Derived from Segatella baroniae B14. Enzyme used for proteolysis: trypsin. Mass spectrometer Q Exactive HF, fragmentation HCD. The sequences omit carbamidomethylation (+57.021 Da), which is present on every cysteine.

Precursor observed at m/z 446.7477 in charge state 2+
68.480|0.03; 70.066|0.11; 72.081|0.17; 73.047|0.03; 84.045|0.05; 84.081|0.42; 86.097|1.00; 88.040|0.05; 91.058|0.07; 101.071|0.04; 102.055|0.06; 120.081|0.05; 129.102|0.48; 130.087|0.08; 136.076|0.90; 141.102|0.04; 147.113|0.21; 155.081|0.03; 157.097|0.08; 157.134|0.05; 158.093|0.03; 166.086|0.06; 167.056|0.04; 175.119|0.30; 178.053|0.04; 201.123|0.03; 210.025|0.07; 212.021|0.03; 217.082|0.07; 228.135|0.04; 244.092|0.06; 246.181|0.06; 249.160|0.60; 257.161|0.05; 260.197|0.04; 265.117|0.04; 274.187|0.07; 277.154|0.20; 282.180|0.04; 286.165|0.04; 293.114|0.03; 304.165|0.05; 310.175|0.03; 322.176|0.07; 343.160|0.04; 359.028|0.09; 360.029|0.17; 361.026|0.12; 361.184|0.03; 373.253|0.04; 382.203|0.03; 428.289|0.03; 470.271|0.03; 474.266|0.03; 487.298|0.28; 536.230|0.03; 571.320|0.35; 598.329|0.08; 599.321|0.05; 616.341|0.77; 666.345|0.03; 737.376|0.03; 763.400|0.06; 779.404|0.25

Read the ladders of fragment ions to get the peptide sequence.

Given a precursor m/z of 446.7477 and a charge of 2+, the neutral mass equals 891.481 Da.

Starting from water plus a proton (19.018), the y series reads from the C-terminus:
y1 175.119: +156.101 = R
y2 274.187: +99.068 = V
y3 373.253: +99.066 = V
y4 487.298: +114.045 = N
y5 616.341: +129.043 = E
y6 779.404: +163.063 = Y
Intact peptide (MH+) less the final y ion: 113.08 = L/I

The matched peptide is LYENVVR, calculated mass 891.481 Da. The mass differences alone cannot distinguish L from I.

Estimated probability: 99%
Identified fragments:
72.081: imm(V)
84.045: imm(E-H2O)
86.097: imm(L/I)
102.055: imm(E)
136.076: imm(Y)
158.093: y1-NH3
175.119: y1
244.092: EN internal
249.160: a2
257.161: y2-NH3
265.117: YE-CO internal
274.187: y2
277.154: b2
293.114: YE internal
343.160: ENV internal
373.253: y3
470.271: y4-NH3
487.298: y4
598.329: y5-H2O
616.341: y5
779.404: y6